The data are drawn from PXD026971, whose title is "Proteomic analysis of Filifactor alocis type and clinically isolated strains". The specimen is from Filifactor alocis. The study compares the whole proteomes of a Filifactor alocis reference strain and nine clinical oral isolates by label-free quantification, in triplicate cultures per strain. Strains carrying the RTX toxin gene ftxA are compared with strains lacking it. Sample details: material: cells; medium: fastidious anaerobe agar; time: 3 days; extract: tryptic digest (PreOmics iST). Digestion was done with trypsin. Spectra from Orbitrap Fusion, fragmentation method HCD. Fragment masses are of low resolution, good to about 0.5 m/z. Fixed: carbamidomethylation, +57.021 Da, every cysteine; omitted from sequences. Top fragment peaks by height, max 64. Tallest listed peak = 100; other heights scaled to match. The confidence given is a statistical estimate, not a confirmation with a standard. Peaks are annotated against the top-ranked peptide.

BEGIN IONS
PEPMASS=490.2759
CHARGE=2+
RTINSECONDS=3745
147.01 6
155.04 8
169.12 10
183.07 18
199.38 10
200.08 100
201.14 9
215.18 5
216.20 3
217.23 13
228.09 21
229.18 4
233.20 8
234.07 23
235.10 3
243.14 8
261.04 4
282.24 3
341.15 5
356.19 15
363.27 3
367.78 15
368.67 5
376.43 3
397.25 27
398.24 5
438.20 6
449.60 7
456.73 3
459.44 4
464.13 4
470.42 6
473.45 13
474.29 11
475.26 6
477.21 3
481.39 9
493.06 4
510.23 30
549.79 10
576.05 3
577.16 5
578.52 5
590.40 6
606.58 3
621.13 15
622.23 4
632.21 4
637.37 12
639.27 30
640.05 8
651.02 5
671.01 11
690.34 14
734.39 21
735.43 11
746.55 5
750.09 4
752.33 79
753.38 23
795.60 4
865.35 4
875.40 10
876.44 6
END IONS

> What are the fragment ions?
y1 +K at 147.01 | y2 +S at 234.07 | y3 +Y at 397.25 | y4 +I at 510.23 | y5 +E at 639.27 | y6 +L at 752.33 | b2 +NL at 228.09 | b3 +L at 341.15 | y6-18 at 734.39 | y6-18^2 at 367.78 | a2 at 200.08 | p-18^2 at 481.39 | y3 13C at 398.24 | y6-18 13C at 735.43 | y6 13C at 753.38

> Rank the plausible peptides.
NLLEIYSK
Confidence: 99%

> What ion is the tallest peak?
At m/z 200.08 the ion is a2, which denotes the first 2 residues (NL), charge 1+, minus CO.